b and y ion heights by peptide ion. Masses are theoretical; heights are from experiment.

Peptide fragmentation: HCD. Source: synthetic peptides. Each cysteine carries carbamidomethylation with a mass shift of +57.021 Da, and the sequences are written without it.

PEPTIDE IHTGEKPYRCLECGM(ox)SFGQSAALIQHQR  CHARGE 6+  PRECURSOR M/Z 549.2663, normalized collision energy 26
175.12  14 [y(1)]
251.15  30 [b(2)]
303.18  14 [y(2)]
341.19  8 [y(5)(2+)]
341.86  5 [y(9)(3+)]
352.20  5 [b(3)]
397.74  15 [y(6)(2+)]
433.25  35 [y(7)(2+)]
440.24  27 [y(3)]
468.77  30 [y(8)(2+)]
495.58  5 [b(12)(3+)]
512.29  100 [y(9)(2+)]
538.26  27 [b(5)]
549.61  85 [y(15)(3+)]
567.93  40 [b(14)(3+)]
568.30  70 [y(4)]
576.32  23 [y(10)(2+)]
604.83  88 [y(11)(2+)]
616.94  45 [b(15)(3+)]
621.81  10 [b(10)(2+)]
645.96  64 [b(16)(3+)]
645.96  64 [y(17)(3+)]
678.35  7 [b(11)(2+)]
678.36  7 [y(12)(2+)]
681.38  30 [y(5)]
694.98  11 [b(17)(3+)]
742.87  9 [b(12)(2+)]
794.46  12 [y(6)]
851.40  17 [b(14)(2+)]
865.50  15 [y(7)]
924.91  8 [b(15)(2+)]

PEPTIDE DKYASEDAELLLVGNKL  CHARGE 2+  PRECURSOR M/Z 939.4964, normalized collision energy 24
244.13  29 [b(2)]
260.20  18 [y(2)]
374.24  9 [y(3)]
407.19  27 [b(3)]
431.26  100 [y(4)]
478.23  34 [b(4)]
530.33  54 [y(5)]
565.26  13 [b(5)]
643.41  50 [y(6)]
694.30  14 [b(6)]
756.50  25 [y(7)]
809.33  20 [b(7)]
817.94  9 [y(15)(2+)]
869.58  14 [y(8)]
873.95  24 [b(16)(2+)]
880.37  11 [b(8)]
881.98  42 [y(16)(2+)]
998.62  14 [y(9)]
1009.41  19 [b(9)]
1069.66  19 [y(10)]
1122.49  20 [b(10)]
1184.69  18 [y(11)]
1235.58  24 [b(11)]
1313.73  14 [y(12)]
1348.66  20 [b(12)]
1400.76  24 [y(13)]
1447.73  22 [b(13)]
1471.80  10 [y(14)]

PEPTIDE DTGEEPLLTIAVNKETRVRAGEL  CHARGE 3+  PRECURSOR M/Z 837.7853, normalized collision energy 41
132.10  18 [y(1)]
217.08  42 [b(2)]
274.10  12 [b(3)]
403.15  17 [b(4)]
545.30  11 [y(5)]
579.83  8 [y(10)(2+)]
636.85  9 [y(11)(2+)]
644.37  13 [y(6)]
686.39  11 [y(12)(2+)]
721.91  35 [y(13)(2+)]
778.45  29 [y(14)(2+)]
828.97  95 [y(15)(2+)]
885.52  71 [y(16)(2+)]
901.52  10 [y(8)]
942.06  25 [y(17)(2+)]
990.58  100 [y(18)(2+)]
1055.10  15 [y(19)(2+)]
1148.14  9 [y(21)(2+)]

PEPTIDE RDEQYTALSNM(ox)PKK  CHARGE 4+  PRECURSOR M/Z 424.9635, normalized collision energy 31
147.11  34 [y(1)]
186.63  1 [y(3)(2+)]
265.12  7 [b(4)(2+)]
272.14  15 [b(2)]
275.21  13 [y(2)]
317.17  2 [y(5)(2+)]
360.69  24 [y(6)(2+)]
372.26  26 [y(3)]
397.18  8 [b(6)(2+)]
401.18  47 [b(3)]
417.23  42 [y(7)(2+)]
452.75  26 [y(8)(2+)]
503.27  13 [y(9)(2+)]
519.30  5 [y(4)]
529.24  100 [b(4)]
633.34  13 [y(5)]
692.30  24 [b(5)]
720.37  49 [y(6)]
833.45  13 [y(7)]
864.38  2 [b(7)]
904.49  4 [y(8)]

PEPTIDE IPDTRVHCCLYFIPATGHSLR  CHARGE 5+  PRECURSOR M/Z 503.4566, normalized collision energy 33
175.12  7 [y(1)]
211.14  3 [b(2)]
256.65  6 [y(4)(2+)]
280.16  17 [y(8)(3+)]
285.16  5 [y(5)(2+)]
288.20  3 [y(2)]
326.17  2 [b(3)]
335.69  15 [y(6)(2+)]
371.20  13 [y(7)(2+)]
375.24  12 [y(3)]
380.51  2 [b(9)(3+)]
410.23  1 [b(7)(2+)]
418.20  1 [b(10)(3+)]
419.73  100 [y(8)(2+)]
421.23  1 [y(11)(3+)]
476.27  5 [y(9)(2+)]
490.24  4 [b(8)(2+)]
512.29  7 [y(4)]
569.32  20 [y(5)]
570.26  46 [b(9)(2+)]
583.32  1 [b(5)]
626.80  40 [b(10)(2+)]
631.34  1 [y(11)(2+)]
670.36  38 [y(6)]
682.39  2 [b(6)]
708.33  28 [b(11)(2+)]
741.40  24 [y(7)]
768.38  4 [y(19)(3+)]
781.87  9 [b(12)(2+)]
819.45  3 [b(7)]
838.45  23 [y(8)]
951.54  1 [y(9)]
1139.51  1 [b(9)]

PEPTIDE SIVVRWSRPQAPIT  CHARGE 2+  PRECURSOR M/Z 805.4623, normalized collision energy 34
120.07  9 [y(1)]
201.12  100 [b(2)]
233.15  19 [y(2)]
300.19  64 [b(3)]
330.20  57 [y(3)]
399.26  8 [b(4)]
401.24  14 [y(4)]
492.79  14 [b(8)(2+)]
555.36  29 [b(5)]
605.35  29 [b(10)(2+)]
606.34  6 [y(10)(2+)]
626.35  23 [y(6)]
640.86  24 [b(11)(2+)]
655.87  10 [y(11)(2+)]
689.39  50 [b(12)(2+)]
741.44  5 [b(6)]
745.93  40 [b(13)(2+)]
782.45  12 [y(7)]
828.47  7 [b(7)]
869.48  22 [y(8)]
984.57  12 [b(8)]
1055.56  50 [y(9)]
1211.66  3 [y(10)]

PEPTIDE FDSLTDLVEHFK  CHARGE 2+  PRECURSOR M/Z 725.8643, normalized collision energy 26
147.11  7 [y(1)]
263.10  31 [b(2)]
294.18  11 [y(2)]
350.13  39 [b(3)]
431.24  15 [y(3)]
463.22  6 [b(4)]
494.76  5 [y(8)(2+)]
551.30  9 [y(9)(2+)]
560.28  23 [y(4)]
564.27  7 [b(5)]
594.82  53 [y(10)(2+)]
652.33  18 [y(11)(2+)]
659.35  19 [y(5)]
679.29  6 [b(6)]
772.44  23 [y(6)]
792.38  4 [b(7)]
887.46  51 [y(7)]
988.51  100 [y(8)]
1101.59  20 [y(9)]
1157.55  9 [b(10)]
1188.63  34 [y(10)]
1303.65  11 [y(11)]
1304.62  8 [b(11)]

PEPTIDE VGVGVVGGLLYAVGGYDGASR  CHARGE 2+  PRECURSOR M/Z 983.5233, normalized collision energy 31
157.10  6 [b(2)]
175.12  6 [y(1)]
256.17  10 [b(3)]
262.15  4 [y(2)]
313.19  54 [b(4)]
390.21  37 [y(4)]
412.26  46 [b(5)]
505.24  4 [y(5)]
511.32  8 [b(6)]
668.30  6 [y(6)]
725.32  11 [y(7)]
738.45  7 [b(9)]
782.34  58 [y(8)]
851.53  6 [b(10)]
881.41  29 [y(9)]
952.45  43 [y(10)]
1085.64  3 [b(12)]
1115.51  63 [y(11)]
1228.60  45 [y(12)]
1341.68  11 [y(13)]
1398.70  28 [y(14)]
1455.72  100 [y(15)]
1554.79  55 [y(16)]

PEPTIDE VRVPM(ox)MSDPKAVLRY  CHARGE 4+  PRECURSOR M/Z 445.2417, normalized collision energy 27
178.13  1 [b(3)(2+)]
182.08  1 [y(1)]
226.65  4 [b(4)(2+)]
256.18  6 [b(2)]
300.17  14 [b(5)(2+)]
311.19  1 [y(5)(2+)]
338.18  1 [y(2)]
350.20  1 [y(9)(3+)]
355.25  17 [b(3)]
365.69  3 [b(6)(2+)]
375.24  6 [y(6)(2+)]
409.21  3 [b(7)(2+)]
410.21  1 [b(11)(3+)]
423.76  100 [y(7)(2+)]
451.27  3 [y(3)]
452.30  1 [b(4)]
466.72  5 [b(8)(2+)]
475.24  1 [y(12)(3+)]
481.28  1 [y(8)(2+)]
508.26  1 [y(13)(3+)]
524.79  6 [y(9)(2+)]
550.33  5 [y(4)]
560.30  4 [y(14)(3+)]
590.31  16 [y(10)(2+)]
599.33  17 [b(5)]
621.37  24 [y(5)]
663.83  2 [y(11)(2+)]
712.36  1 [y(12)(2+)]
730.37  2 [b(6)]
749.47  4 [y(6)]
817.41  1 [b(7)]
846.52  1 [y(7)]
932.43  1 [b(8)]

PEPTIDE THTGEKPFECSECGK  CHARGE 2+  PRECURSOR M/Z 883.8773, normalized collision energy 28
147.11  12 [y(1)]
204.13  19 [y(2)]
239.11  73 [b(2)]
364.16  31 [y(3)]
526.23  27 [b(5)]
654.32  65 [b(6)]
764.82  61 [y(13)(2+)]
782.31  21 [b(13)(2+)]
833.35  24 [y(14)(2+)]
1113.43  100 [y(9)]
1241.53  29 [y(10)]
1403.59  24 [b(12)]
1427.59  35 [y(12)]
1528.64  33 [y(13)]